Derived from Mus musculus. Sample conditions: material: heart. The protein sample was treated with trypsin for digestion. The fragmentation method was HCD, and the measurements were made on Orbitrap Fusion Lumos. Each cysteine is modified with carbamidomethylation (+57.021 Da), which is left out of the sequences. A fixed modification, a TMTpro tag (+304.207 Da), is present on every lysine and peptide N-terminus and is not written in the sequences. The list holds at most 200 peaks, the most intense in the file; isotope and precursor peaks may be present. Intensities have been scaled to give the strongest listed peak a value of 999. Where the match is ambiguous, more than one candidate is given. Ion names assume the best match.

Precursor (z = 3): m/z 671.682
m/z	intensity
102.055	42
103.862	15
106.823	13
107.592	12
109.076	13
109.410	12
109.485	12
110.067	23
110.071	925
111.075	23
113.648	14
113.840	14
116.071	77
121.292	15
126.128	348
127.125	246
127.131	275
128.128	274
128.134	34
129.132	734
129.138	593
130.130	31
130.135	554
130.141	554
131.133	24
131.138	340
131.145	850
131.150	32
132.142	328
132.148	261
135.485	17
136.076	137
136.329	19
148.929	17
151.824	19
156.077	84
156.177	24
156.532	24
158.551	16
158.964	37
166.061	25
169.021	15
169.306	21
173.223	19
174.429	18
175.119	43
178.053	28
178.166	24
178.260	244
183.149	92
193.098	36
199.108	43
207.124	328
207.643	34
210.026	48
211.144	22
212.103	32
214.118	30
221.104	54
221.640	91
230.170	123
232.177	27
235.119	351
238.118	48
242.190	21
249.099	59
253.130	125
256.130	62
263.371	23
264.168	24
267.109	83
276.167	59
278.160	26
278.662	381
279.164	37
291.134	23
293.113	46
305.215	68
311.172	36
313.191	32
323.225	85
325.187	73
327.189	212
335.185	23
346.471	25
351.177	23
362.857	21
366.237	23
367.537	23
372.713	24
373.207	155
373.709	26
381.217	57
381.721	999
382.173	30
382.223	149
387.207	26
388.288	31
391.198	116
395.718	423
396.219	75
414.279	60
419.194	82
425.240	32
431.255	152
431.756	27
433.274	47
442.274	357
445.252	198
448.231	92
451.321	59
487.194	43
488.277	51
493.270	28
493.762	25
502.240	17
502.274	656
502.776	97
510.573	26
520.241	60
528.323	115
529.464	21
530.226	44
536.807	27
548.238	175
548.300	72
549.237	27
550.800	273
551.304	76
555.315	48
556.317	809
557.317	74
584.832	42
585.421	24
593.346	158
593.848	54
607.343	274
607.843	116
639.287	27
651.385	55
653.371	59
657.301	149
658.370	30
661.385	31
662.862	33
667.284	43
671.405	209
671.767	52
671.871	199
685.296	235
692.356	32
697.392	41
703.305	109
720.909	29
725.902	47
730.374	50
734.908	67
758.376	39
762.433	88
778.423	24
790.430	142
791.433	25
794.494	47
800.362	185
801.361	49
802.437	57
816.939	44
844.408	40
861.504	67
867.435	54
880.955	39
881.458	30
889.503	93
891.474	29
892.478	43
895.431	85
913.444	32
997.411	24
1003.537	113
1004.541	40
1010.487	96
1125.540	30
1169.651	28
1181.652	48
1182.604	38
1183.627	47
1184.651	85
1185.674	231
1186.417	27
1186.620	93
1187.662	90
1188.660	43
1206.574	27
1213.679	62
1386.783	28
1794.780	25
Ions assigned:
116.071  y1
253.130  y2
382.173  y3
703.305  y6
800.362  y7
913.444  y8
1010.487  y9
442.274  b1
221.640  b1 2+
556.317  b2
278.662  b2 2+
653.371  b3
327.189  b3 2+
790.430  b4
395.718  b4 2+
889.503  b5
445.252  b5 2+
1003.537  b6
502.274  b6 2+
550.800  b7 2+
1213.679  b8
607.343  b8 2+
734.908  b11 2+
880.955  b13 2+
235.119  y2-H2O
685.296  y6-H2O
895.431  y8-H2O
1206.574  y11-NH3
387.207  b4-NH3 2+
493.270  b6-H2O 2+
493.762  b6-NH3 2+
697.392  b10-H2O 2+
725.902  b11-H2O 2+
414.279  a1
528.323  a2
762.433  a4
861.504  a5
183.149  internal-PL-CO
199.108  internal-PT
211.144  internal-PL
212.103  internal-NP
214.118  internal-VN
238.118  internal-PTG-H2O
249.099  internal-EH-H2O
256.130  internal-PTG
267.109  internal-EH
293.113  internal-YE
311.172  internal-VNP
325.187  internal-NPL
351.177  internal-HVN
419.194  internal-PTGY
448.231  internal-NPHV
487.194  internal-GYEH
548.238  internal-PTGYE
658.370  internal-PHVNPL
102.055  immonium E
110.071  immonium H
136.076  immonium Y
305.215  tag ion
126.128  tag reporter
127.125  tag reporter
127.131  tag reporter
128.128  tag reporter
128.134  tag reporter
129.132  tag reporter
129.138  tag reporter
130.130  tag reporter
130.135  tag reporter
130.141  tag reporter
131.133  tag reporter
131.138  tag reporter
131.145  tag reporter
131.150  tag reporter
132.142  tag reporter
132.148  tag reporter
111.075  immonium H isotope
279.164  b2 2+ isotope
396.219  b4 2+ isotope
502.776  b6 2+ isotope
549.237  internal-PTGYE isotope
551.304  b7 2+ isotope
557.317  b2 isotope
607.843  b8 2+ isotope
791.433  b4 isotope
801.361  y7 isotope
881.458  b13 2+ isotope
1004.541  b6 isotope
Matches: {"HNPHVNPLPTGYEHP": "almost certain"}
PTMs: only the fixed ones
Molecular formula: C85[13C]7H134N24[15N]2O25
Bond coverage: 13 of 14
Source protein: Cytochrome c oxidase subunit 6A2, mitochondrial (Cox6a2, P43023)
Neutral mass: 2012.024 Da
Peptide ends: one end was not made by the enzyme